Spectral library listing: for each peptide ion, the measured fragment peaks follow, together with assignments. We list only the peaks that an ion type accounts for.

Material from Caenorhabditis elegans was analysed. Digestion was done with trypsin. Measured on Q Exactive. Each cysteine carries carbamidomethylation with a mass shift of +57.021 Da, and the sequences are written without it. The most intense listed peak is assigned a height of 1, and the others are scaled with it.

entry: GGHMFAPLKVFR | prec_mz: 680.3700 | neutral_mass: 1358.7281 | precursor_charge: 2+
m/z | 相対強度 | 帰属
:-: | :-: | :-:
110.072 | 0.852 | imm H
175.119 | 0.375 | y1
252.108 | 1.000 | b3
383.148 | 0.344 | b4
623.344 | 0.196 | y10 2+
759.482 | 0.738 | y6
830.527 | 0.360 | y7
977.592 | 0.316 | y8
1108.624 | 0.259 | y9
END
Estimated confidence: confident

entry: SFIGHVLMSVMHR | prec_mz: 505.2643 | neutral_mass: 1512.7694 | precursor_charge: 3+
m/z | 相対強度 | 帰属
:-: | :-: | :-:
110.072 | 0.223 | imm H
120.081 | 0.379 | imm F
175.119 | 0.274 | y1
185.165 | 0.584 | int VL-CO
195.088 | 0.262 | int GH
207.113 | 1.000 | a2
213.160 | 0.140 | int VL
222.113 | 0.072 | y3 2+
235.108 | 0.206 | b2
271.647 | 0.021 | y4 2+
294.155 | 0.142 | int GHV
308.171 | 0.253 | int IGH
312.178 | 0.135 | y2
315.163 | 0.026 | y5 2+
407.241 | 0.142 | int IGHV
443.217 | 0.241 | y3
542.278 | 0.157 | b5
583.804 | 0.119 | y10 2+
629.319 | 0.323 | y5
640.335 | 0.154 | y11 2+
754.419 | 0.074 | b7
760.359 | 0.281 | y6
855.432 | 0.052 | y7-H2O
873.441 | 0.371 | y7
954.491 | 0.056 | b9-H2O
972.503 | 0.219 | b9
END
Estimated confidence: confident

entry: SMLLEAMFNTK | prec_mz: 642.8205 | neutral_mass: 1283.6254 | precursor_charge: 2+
m/z | 相対強度 | 帰属
:-: | :-: | :-:
120.081 | 0.355 | imm F
191.085 | 0.603 | a2
219.080 | 1.000 | b2
243.134 | 0.382 | int LE
332.163 | 0.447 | b3
362.202 | 0.160 | y3
509.271 | 0.164 | y4
640.311 | 0.063 | y5
711.345 | 0.261 | y6
822.378 | 0.061 | y7-H2O
840.390 | 0.394 | y7
953.477 | 0.332 | y8
1066.556 | 0.161 | y9
END
Estimated confidence: confident

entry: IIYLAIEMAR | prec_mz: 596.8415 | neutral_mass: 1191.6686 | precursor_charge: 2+
m/z | 相対強度 | 帰属
:-: | :-: | :-:
86.097 | 1.000 | imm L/I
136.076 | 0.291 | imm Y
175.118 | 0.102 | y1
199.180 | 0.514 | a2
227.175 | 0.254 | b2
249.159 | 0.144 | int IY-CO
277.155 | 0.097 | int IY
348.192 | 0.028 | int YLA
377.194 | 0.064 | y3
390.237 | 0.088 | b3
506.241 | 0.032 | y4
619.323 | 0.109 | y5
690.357 | 0.226 | y6
803.442 | 0.160 | y7
966.509 | 0.394 | y8
END
Estimated confidence: confident